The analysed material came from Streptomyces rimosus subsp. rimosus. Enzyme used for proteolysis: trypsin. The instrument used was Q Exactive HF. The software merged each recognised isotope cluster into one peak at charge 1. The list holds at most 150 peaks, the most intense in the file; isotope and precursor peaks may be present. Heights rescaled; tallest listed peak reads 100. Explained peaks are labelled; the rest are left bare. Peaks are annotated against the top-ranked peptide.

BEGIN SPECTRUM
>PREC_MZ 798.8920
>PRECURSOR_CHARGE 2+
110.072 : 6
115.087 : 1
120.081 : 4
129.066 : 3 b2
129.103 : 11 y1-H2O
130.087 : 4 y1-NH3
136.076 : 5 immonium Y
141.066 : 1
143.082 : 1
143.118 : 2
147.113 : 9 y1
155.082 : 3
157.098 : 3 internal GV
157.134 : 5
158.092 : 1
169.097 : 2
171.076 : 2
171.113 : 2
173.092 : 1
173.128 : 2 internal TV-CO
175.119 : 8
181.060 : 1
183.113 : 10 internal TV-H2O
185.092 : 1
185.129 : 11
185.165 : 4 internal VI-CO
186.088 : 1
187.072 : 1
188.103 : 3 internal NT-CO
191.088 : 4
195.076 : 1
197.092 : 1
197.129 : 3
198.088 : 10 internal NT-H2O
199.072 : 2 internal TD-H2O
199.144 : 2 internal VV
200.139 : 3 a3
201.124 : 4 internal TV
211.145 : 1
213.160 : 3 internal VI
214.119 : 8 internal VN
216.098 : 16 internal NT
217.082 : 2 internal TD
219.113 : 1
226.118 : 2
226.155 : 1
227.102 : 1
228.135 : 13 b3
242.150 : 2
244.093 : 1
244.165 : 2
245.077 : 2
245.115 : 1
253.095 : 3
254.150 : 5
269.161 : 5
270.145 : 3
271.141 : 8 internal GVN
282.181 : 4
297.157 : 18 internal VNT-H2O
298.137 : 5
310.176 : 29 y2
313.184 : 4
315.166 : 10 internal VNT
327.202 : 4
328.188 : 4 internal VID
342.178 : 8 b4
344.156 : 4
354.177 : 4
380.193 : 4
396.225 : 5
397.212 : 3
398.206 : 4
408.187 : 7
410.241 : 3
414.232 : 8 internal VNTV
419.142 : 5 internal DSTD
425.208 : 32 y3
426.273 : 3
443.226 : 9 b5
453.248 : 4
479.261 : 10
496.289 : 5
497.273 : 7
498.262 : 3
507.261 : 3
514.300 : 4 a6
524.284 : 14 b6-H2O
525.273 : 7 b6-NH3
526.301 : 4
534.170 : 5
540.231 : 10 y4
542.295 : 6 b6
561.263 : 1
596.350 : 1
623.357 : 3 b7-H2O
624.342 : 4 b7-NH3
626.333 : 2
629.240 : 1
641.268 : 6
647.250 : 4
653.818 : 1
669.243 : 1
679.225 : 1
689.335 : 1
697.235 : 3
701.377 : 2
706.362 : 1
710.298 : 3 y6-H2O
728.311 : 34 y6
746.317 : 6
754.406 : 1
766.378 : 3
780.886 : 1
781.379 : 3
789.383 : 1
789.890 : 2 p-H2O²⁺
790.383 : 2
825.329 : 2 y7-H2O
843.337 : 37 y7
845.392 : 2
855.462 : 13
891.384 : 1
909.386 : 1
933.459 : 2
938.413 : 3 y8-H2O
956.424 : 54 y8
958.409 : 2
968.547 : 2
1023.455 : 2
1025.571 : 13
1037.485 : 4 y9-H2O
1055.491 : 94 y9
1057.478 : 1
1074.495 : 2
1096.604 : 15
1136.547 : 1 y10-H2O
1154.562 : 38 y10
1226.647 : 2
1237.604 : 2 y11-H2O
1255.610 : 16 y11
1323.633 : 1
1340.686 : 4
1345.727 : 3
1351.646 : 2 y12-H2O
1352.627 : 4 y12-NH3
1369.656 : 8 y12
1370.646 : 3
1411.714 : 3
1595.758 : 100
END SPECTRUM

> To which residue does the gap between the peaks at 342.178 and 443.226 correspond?
Gap: 101.048 | Match: threonine (T) | Residue mass: 101.048

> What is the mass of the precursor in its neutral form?
Neutral mass: 1595.769 Da; formula: (m/z − 1.00728) × 2.

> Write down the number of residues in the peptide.
Its length is 15 residues.

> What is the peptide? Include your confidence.
#1 AGVNTVVIDSTDDYK [confident]